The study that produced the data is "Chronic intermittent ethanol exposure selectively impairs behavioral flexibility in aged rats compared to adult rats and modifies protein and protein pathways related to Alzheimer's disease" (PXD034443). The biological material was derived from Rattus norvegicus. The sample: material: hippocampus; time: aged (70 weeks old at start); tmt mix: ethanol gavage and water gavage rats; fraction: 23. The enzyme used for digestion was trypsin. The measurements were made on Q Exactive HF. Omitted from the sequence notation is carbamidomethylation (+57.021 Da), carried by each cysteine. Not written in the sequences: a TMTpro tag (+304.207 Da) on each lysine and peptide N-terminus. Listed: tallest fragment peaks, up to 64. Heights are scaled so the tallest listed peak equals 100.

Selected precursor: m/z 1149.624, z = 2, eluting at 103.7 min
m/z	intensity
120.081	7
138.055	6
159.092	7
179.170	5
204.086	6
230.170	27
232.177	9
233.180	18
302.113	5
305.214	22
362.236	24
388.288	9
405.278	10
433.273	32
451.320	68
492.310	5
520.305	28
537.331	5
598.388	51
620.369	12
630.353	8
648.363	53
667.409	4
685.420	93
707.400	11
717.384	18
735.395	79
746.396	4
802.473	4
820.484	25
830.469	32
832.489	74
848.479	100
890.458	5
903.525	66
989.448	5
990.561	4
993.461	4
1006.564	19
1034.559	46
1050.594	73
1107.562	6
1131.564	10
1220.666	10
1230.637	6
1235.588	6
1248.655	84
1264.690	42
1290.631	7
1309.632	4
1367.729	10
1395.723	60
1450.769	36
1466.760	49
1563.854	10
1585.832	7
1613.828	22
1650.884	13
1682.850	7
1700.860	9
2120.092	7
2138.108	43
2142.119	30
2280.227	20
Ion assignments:
451.320: y1 +K
598.388: y2 +F
685.420: y3 +S
832.489: y4 +F
903.525: y5 +A
1050.594: y6 +F
1264.690: y8 +DV
1450.769: y9 +W
1563.854: y10 +L
1650.884: y11 +S
362.236: b1 +G
433.273: b2 +A
520.305: b3 +S
648.363: b4 +Q
735.395: b5 +S
848.479: b6 +L
1034.559: b7 +W
1248.655: b9 +DV
1395.723: b10 +F
1466.760: b11 +A
1613.828: b12 +F
1700.860: b13 +S
667.409: y3-H2O
630.353: b4-H2O
717.384: b5-H2O
830.469: b6-H2O
1230.637: b9-H2O
1682.850: b13-H2O
405.278: a2
492.310: a3
620.369: a4
707.400: a5
820.484: a6
1006.564: a7
1220.666: a9
1367.729: a10
1585.832: a12
302.113: internal WD
120.081: immonium F
159.092: immonium W
305.214: tag ion
Suggested sequence: GASQSLWDVFAFSFK (0.99)
Modified residues: only the fixed ones; Chemical formula: C97[13C]14H162N20[15N]4O28; Calculated monoisotopic mass: 2297.2341 Da; Explained intensity: 85%; Bonds covered: 13 of 14; From protein: Contactin-associated protein 1 (Cntnap1, P97846); Residues: 191-205; Taxon: Rattus norvegicus